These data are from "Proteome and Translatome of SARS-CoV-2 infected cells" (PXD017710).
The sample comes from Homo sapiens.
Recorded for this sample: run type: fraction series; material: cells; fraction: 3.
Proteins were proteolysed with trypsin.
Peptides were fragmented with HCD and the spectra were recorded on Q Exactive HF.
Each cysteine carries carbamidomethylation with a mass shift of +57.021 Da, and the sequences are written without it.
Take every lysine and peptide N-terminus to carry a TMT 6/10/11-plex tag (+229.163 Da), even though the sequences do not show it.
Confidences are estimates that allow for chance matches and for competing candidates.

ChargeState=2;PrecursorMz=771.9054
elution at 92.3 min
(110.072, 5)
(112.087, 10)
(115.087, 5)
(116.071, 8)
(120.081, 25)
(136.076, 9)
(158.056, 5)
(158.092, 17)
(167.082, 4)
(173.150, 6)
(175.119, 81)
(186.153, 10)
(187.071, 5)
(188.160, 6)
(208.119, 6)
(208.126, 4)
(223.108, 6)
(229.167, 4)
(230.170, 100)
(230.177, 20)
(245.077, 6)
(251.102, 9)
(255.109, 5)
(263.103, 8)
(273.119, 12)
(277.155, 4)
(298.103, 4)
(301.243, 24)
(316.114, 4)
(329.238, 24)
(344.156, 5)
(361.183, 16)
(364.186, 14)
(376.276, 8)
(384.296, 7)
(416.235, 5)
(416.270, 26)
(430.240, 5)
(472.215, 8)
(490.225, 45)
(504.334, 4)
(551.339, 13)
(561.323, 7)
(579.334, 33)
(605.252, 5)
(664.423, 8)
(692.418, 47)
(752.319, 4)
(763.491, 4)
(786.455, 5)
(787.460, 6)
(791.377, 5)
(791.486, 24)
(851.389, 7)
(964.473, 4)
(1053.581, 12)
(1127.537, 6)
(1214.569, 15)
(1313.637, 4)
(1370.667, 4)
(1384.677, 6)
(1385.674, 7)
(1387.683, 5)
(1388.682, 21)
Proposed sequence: VSYLVFDEADR - 99%
Modifications: only the fixed ones; Theoretical neutral mass: 1541.7929 Da; Backbone bonds with an ion: 9 of 10; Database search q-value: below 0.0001; Organism: Homo sapiens
Explained peaks: 175.119 (y(1)+); 361.183 (y(3)+); 490.225 (y(4)+); 605.252 (y(5)+); 752.319 (y(6)+); 851.389 (y(7)+); 964.473 (y(8)+); 1127.537 (y(9)+); 1214.569 (y(10)+); 329.238 (b(1)+); 416.270 (b(2)+); 579.334 (b(3)+); 692.418 (b(4)+); 791.486 (b(5)+); 1053.581 (b(7)+); 158.092 (y(1)-NH3+); 273.119 (y(2)-NH3+); 344.156 (y(3)-NH3+); 472.215 (y(4)-H2O+); 561.323 (b(3)-H2O+); 301.243 (a(1)+); 551.339 (a(3)+); 664.423 (a(4)+); 763.491 (a(5)+); 187.071 (internal AD); 223.108 (internal SY-CO); 245.077 (internal DE); 251.102 (internal SY); 263.103 (internal FD); 277.155 (internal YL); 298.103 (internal DEA-H2O); 316.114 (internal DEA); 364.186 (internal SYL); 112.087 (imm R-NH3); 120.081 (imm F); 136.076 (imm Y); 230.170 (tag ion)